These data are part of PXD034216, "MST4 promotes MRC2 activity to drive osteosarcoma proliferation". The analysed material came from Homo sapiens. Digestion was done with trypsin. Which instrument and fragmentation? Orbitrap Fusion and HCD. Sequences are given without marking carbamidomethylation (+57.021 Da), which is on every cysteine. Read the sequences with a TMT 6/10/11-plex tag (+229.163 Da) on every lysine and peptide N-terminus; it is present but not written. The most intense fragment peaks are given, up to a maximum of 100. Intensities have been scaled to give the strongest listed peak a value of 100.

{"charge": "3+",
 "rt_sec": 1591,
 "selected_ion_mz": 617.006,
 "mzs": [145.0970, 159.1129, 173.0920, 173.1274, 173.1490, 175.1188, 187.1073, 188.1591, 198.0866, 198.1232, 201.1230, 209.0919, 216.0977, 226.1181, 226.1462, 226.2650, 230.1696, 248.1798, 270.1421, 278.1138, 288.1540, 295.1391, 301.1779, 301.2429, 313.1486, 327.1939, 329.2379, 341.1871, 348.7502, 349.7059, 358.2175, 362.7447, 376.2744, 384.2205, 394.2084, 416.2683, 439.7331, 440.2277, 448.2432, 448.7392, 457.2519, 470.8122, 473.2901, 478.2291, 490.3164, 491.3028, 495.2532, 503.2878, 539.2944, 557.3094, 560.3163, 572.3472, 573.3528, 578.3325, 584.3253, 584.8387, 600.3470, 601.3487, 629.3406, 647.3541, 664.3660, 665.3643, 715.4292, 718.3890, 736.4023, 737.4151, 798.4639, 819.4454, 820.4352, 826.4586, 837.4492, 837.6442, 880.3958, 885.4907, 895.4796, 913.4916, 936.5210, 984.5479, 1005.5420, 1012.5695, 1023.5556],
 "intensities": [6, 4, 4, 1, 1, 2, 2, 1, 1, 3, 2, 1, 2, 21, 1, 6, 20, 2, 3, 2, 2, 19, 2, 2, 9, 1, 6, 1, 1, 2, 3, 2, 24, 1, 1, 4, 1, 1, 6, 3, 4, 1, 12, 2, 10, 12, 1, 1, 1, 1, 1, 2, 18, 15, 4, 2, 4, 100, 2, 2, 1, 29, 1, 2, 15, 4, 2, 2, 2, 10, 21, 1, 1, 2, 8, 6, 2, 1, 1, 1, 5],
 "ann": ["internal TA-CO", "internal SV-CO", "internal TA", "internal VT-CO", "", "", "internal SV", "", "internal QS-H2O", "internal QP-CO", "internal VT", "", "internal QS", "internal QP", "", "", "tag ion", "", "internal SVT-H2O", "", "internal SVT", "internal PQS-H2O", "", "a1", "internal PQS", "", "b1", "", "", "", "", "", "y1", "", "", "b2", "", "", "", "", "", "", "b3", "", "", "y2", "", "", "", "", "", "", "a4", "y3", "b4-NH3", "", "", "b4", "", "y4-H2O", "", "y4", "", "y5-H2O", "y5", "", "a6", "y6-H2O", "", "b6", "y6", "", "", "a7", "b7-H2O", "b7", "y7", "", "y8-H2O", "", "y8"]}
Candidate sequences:
  VSGQPQSVTASSDK: 99%
Modifications: only the fixed ones
Monoisotopic mass: 1847.9995 Da
Explained intensity: 82%
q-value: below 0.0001
Protein: ADP-ribosylation factor GTPase-activating protein 1 (ARFGAP1, Q8N6T3)
Species: Homo sapiens
Order not shown by the fragments: P5-Q6